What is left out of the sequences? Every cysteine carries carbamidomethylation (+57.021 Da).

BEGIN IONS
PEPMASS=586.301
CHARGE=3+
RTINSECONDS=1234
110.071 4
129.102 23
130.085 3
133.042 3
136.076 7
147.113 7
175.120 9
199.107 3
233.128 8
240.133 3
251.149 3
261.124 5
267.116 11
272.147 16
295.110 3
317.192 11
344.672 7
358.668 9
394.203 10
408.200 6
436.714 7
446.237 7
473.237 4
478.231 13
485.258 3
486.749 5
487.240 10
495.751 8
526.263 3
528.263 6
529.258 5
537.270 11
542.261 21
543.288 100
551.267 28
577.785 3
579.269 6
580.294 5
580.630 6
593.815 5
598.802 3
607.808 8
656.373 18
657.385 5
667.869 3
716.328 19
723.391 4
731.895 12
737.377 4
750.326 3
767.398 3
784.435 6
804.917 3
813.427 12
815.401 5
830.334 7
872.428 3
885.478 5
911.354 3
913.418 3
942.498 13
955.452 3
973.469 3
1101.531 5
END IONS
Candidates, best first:
#1 MYQRHVGTQLPEAAR	high
Calculated monoisotopic mass: 1755.8839 Da
Explained intensity: 73%
Cleavages seen: 13 of 14
Precursor neutral mass: 1755.881 Da
Residues the ladder does not order: none
Annotated peaks: y1+ 175.120; y3+ 317.192; y4+ 446.237; y5+ 543.288; y5++ 272.147; y6+ 656.373; y7+ 784.435; y8+ 885.478; y9+ 942.498; y12++ 667.869; y13++ 731.895; y14++ 813.427; b2+ 295.110; b4+ 579.269; b5+ 716.328; b5++ 358.668; b6+ 815.401; b6++ 408.200; b7+ 872.428; b7++ 436.714; b8+ 973.469; b8++ 487.240; b9+ 1101.531; b9++ 551.267; b10++ 607.808; y5-NH3+ 526.263; y7-NH3+ 767.398; y13-NH3++ 723.391; y14-NH3++ 804.917; b8-H2O+ 955.452; b8-H2O++ 478.231; b9-H2O++ 542.261; b10-H2O++ 598.802; a2+ 267.116; p-H2O+++ 580.294; p-NH3+++ 580.630; H immonium 110.071; Y immonium 136.076

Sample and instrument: MS2 fragmentation method: HCD. Origin: chemical peptide synthesis.